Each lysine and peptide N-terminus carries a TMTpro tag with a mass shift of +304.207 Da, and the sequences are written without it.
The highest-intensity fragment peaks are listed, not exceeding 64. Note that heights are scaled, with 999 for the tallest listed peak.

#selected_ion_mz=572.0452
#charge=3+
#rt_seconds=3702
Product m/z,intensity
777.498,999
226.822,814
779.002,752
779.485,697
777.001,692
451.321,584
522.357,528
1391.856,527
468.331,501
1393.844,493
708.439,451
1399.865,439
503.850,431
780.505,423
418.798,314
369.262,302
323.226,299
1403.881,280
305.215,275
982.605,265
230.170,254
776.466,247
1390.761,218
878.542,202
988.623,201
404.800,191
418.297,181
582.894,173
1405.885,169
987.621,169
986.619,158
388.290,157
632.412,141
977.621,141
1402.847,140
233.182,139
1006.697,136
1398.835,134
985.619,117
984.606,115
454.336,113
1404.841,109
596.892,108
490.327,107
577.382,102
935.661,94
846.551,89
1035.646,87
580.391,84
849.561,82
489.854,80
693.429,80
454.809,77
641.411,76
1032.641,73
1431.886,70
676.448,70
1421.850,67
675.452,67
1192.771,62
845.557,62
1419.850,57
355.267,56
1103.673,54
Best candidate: KVVAWAK
Assignment confidence: 0.99
Chemical formula: C63[13C]21H139N13[15N]6O17
Calculated mass: 1713.1123 Da
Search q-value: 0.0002
Order taken from the database: none
Peaks accounted for:
305.215	tag ion
369.262	b1^2+
418.798	b2^2+
451.321	y1
468.331	b3^2+
503.850	b4^2+
522.357	y2
596.892	b5^2+
632.412	b6^2+
708.439	y3
779.485	y4
878.542	y5
935.661	b3
977.621	y6
1006.697	b4
1192.771	b5

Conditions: Proteins were subjected to digestion with trypsin. MS used: Orbitrap Fusion Lumos.